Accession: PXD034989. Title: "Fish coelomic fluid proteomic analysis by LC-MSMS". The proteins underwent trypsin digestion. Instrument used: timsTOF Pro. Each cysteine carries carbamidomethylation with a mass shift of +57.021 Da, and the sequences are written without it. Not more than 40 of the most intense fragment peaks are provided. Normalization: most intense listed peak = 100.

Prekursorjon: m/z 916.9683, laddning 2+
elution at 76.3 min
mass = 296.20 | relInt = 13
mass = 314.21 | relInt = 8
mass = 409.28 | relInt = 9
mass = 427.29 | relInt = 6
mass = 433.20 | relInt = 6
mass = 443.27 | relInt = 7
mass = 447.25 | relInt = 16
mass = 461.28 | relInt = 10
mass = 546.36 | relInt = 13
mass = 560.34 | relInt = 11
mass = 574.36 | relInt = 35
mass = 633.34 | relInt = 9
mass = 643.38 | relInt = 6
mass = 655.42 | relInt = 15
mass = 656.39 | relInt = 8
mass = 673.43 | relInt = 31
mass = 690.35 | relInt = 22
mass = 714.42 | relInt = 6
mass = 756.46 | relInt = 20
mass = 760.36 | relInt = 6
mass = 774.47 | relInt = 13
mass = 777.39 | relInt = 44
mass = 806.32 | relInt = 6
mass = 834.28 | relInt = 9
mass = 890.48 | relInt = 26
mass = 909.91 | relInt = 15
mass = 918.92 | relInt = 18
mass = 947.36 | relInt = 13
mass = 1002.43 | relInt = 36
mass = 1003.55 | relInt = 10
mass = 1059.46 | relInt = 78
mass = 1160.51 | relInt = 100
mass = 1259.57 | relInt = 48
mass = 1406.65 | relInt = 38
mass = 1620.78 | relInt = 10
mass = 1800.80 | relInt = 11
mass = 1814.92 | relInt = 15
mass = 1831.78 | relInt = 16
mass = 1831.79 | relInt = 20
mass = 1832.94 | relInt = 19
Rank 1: VLTLFVTGPVEEDEER [99%]
Formula: C81H129N19O29
Error: +0.9 ppm
Matched intensity: 62%
Bonds covered: 9 of 15
Neutral mass: 1831.922 Da
Residues the ladder does not order: V1-L2, P9-V10, E11-D13, E14-R16
Matched peaks: [(1160.51, "y10"), (1059.46, "y9"), (1259.57, "y11"), (1406.65, "y12"), (1002.43, "y8"), (574.36, "b5"), (673.43, "b6"), (756.46, "b7-H2O"), (655.42, "b6-H2O"), (774.47, "b7"), (296.20, "b3-H2O"), (546.36, "a5"), (1620.78, "y14"), (461.28, "int. TLFV"), (409.28, "b4-H2O"), (314.21, "b3"), (760.36, "y13^2+"), (806.32, "y6"), (427.29, "b4"), (433.20, "y3")]